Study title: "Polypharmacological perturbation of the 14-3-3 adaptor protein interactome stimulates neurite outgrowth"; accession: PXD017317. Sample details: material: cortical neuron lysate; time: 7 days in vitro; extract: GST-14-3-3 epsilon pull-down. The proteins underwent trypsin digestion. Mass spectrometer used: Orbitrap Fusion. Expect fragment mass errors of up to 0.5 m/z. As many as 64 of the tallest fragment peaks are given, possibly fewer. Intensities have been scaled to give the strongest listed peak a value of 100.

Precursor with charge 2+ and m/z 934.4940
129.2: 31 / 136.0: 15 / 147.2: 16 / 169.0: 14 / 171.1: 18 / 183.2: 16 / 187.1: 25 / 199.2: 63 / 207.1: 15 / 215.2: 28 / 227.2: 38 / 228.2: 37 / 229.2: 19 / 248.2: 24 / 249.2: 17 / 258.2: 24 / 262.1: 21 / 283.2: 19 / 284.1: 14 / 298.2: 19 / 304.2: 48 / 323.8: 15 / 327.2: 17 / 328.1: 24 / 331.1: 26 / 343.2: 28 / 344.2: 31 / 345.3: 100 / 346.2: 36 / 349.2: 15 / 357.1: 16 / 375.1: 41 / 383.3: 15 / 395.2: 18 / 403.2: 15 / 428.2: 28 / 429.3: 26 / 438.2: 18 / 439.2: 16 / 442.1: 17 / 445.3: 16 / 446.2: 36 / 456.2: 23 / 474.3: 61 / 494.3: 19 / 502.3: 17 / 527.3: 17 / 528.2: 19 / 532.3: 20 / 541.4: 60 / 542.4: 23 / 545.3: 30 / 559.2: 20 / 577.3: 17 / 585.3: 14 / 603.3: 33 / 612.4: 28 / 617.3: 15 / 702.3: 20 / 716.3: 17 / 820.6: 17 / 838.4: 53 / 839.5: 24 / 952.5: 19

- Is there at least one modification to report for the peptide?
  Yes. Modification list: carbamidomethylation on C4.

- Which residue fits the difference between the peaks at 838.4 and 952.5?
  For a gap of 114.1, the match is asparagine (N), with residue mass 114.0.

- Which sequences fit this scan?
  LITC(cam)SLDLNPEAPVPTK [0.99]

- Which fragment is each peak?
  y1 147.2; y2 248.2; y3 345.3; y5 541.4; y6 612.4; y8 838.4; y9 952.5; b2 227.2; y1-H2O 129.2; a2 199.2; y5 isotope 542.4; y8 isotope 839.5

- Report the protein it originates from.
  FA core complex associated protein 100 (Faap100, A0A8I5ZNL4), residues 461 to 477 (shared; other genes: 1).

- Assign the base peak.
  Peak at m/z 345.3, assigned y3: the last 3 residues (PTK), charge 1+.

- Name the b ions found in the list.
  b2.